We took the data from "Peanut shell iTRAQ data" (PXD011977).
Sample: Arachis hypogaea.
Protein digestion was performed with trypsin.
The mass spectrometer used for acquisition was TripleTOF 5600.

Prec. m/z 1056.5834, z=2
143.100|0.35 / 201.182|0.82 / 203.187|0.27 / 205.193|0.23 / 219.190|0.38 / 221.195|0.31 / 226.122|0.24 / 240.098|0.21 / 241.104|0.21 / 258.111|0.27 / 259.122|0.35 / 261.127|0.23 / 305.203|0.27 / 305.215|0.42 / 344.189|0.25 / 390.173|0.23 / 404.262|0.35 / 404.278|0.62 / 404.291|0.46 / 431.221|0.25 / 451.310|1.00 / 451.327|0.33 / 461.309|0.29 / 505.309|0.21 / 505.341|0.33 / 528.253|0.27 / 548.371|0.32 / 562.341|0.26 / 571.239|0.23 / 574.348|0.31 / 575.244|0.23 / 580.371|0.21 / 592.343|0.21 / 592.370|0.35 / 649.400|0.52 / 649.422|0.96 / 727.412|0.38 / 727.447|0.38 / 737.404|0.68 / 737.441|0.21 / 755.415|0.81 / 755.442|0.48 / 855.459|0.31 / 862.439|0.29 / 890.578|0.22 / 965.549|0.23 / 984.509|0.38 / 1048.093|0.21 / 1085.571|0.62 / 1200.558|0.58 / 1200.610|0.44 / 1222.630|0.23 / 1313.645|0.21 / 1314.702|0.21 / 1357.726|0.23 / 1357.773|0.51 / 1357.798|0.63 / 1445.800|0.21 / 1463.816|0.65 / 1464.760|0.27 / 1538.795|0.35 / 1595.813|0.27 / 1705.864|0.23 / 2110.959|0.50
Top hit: [iTRAQ8plex]-VTSYPLQELQPTK[iTRAQ8plex] (confidence 90%)
Modifications: an iTRAQ 8-plex tag on the N-terminus and an iTRAQ 8-plex tag on K13; Matched intensity: 31%; Bonds covered: 7 of 12; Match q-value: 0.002; Precursor neutral mass: 2111.152 Da; Stretches of unproven order: T2-S3, P5-L6, Q7-E8, L9-Q10, P11-T12
Annotation: 305.215: tag ion | 404.278: b1 | 451.310: y1 | 574.348: b3-H2O | 592.370: b3 | 649.422: y3 | 737.404: b4-H2O | 755.415: b4 | 890.578: y5 | 965.549: b6 | 1048.093: precursor-NH3++ | 1357.798: y9 | 1445.800: b10-H2O | 1463.816: b10